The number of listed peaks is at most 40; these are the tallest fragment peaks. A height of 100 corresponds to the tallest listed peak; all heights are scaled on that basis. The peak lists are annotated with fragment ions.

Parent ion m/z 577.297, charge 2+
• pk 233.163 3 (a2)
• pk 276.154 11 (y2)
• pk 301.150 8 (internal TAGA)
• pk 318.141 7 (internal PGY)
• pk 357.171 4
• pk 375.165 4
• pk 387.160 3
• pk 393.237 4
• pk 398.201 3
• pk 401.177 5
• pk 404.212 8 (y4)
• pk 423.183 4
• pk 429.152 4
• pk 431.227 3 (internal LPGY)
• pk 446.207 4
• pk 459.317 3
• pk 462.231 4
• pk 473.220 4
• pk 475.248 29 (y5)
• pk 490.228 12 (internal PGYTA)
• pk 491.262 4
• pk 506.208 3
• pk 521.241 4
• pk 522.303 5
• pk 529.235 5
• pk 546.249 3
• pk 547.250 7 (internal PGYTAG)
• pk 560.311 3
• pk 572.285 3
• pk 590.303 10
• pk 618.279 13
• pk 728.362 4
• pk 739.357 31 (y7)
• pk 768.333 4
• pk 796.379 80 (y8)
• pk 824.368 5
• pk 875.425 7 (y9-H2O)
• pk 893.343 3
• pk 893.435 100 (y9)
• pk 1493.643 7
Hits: {"FLPGYTAGAEK": "99%"}
Modified residues: none
Formula: C54H80N12O16
Calculated mass: 1152.5815 Da
Intensity explained: 72%

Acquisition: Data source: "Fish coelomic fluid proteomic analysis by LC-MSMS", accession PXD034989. Digestion enzyme: trypsin. MS used: timsTOF Pro.